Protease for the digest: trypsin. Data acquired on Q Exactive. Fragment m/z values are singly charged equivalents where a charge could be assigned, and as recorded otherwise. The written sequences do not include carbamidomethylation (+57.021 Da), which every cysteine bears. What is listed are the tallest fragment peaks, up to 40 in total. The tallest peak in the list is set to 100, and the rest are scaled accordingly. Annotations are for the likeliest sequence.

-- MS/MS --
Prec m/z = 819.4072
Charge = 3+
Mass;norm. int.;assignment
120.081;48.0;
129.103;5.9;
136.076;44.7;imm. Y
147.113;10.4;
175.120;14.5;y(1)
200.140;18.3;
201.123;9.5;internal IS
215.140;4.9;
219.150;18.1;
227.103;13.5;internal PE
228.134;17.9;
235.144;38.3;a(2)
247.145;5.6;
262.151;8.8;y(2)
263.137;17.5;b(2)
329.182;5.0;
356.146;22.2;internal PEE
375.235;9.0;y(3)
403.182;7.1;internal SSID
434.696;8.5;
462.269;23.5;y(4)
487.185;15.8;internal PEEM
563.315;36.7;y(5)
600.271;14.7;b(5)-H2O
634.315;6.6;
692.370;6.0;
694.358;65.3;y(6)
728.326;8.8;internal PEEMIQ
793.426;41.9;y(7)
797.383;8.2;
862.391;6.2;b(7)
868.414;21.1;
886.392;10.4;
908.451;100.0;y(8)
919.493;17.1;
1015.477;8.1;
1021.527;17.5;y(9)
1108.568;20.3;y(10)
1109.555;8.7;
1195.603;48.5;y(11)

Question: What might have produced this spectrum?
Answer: {"VYPEEMIQTGISSIDVMTSISR": 0.99}

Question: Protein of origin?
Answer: Vacuolar proton pump subunit B (Tb11.01.3560, Q383B1), residues 153 to 174.